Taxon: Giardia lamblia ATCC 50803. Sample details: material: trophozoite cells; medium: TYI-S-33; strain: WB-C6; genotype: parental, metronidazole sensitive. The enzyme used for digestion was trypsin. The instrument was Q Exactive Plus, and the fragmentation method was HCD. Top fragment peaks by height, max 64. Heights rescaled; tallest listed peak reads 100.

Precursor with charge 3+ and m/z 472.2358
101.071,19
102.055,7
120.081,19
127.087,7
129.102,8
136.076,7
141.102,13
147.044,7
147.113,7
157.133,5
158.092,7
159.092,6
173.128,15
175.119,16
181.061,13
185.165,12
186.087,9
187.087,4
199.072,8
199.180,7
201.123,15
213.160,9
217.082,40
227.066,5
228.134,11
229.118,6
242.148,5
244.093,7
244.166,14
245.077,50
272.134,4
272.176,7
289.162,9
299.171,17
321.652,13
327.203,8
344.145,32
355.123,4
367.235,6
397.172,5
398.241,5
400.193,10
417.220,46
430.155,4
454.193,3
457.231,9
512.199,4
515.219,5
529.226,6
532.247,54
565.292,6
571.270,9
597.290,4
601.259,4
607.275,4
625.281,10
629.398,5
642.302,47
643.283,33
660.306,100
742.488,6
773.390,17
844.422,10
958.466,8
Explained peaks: 175.119 y1 | 289.162 y2 | 417.220 y3 | 532.247 y4 | 660.306 y5 | 773.390 y6 | 844.422 y7 | 958.466 y8 | 245.077 b2 | 344.145 b3 | 457.231 b4 | 571.270 b5 | 158.092 y1-17 | 272.134 y2-17 | 400.193 y3-17 | 515.219 y4-17 | 643.283 y5-17 | 321.652 y5-18^2+ | 227.066 b2-18 | 625.281 b6-17 | 217.082 a2 | 185.165 internal-VL-28 | 186.087 internal-NA | 201.123 internal-EV-28 | 213.160 internal-VL | 228.134 internal-LN | 229.118 internal-EV | 242.148 internal-LQ | 244.093 internal-QD | 299.171 internal-LNA | 327.203 internal-VLN | 398.241 internal-VLNA | 101.071 immonium Q | 102.055 immonium E
Leading candidate: DEVLNALQDQNR
Chance of being right: 0.99
Also possible: none
Molecular formula: C57H95N19O23
Calculated monoisotopic mass: 1413.6848 Da
Precursor mass error: +0.5 ppm
Share of listed intensity explained: 71%
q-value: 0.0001
Protein match: Ankyrin repeat protein 1 (GL50803_0027925, A8B440)
Species: Giardia intestinalis
Residues the ladder does not order: D1-E2